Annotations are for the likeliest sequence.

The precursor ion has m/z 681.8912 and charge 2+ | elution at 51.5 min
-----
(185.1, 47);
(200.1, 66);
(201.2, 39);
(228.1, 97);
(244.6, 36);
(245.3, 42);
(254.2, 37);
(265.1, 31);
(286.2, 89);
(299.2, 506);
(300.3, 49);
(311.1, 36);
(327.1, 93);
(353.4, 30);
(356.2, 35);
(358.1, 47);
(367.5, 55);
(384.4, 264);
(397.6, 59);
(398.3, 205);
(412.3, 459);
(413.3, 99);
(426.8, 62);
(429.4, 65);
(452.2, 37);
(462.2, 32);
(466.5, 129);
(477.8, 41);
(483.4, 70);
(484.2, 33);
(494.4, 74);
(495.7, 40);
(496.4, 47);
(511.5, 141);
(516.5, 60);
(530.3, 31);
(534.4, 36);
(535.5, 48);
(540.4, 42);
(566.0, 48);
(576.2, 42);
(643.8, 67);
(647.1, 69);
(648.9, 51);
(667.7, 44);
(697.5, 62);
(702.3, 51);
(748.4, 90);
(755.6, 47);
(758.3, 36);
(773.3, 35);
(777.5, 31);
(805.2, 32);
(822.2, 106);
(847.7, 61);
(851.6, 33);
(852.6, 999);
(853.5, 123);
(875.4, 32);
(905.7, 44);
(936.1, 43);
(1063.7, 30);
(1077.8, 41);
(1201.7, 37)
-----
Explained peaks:
| m/z | ion |
|---|---|
| 852.6 | y8 |
| 299.2 | b3 |
| 412.3 | b4 |
| 384.4 | a4 |
| 511.5 | b5 |
| 853.5 | y8+i |
| 413.3 | b4+i |
| 494.4 | b5-NH3 |
| 483.4 | a5 |
| 429.4 | y4 |
| 426.8 | y8^2 |
| 755.6 | y7 |
| 540.4 | y5-NH3 |
Candidates:
1. ALNLVPPTQPNAK: confident
Modified residues: none
Calculated monoisotopic mass: 1361.7667 Da
Error: +0.8 ppm
Matched intensity: 52%
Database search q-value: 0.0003
Order not fixed by the main ion series: A1-N3, P7-Q9, P10-K13

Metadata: Sample from Methylorubrum extorquens PA1. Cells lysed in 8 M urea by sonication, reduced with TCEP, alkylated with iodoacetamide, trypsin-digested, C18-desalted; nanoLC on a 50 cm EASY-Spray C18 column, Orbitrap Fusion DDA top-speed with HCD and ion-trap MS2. Sample details: strain: PA1; material: bacterial cells. The digesting enzyme was trypsin. MS2 spectra: HCD, acquired on Orbitrap Fusion. Fragment m/z values are accurate only to about 0.5.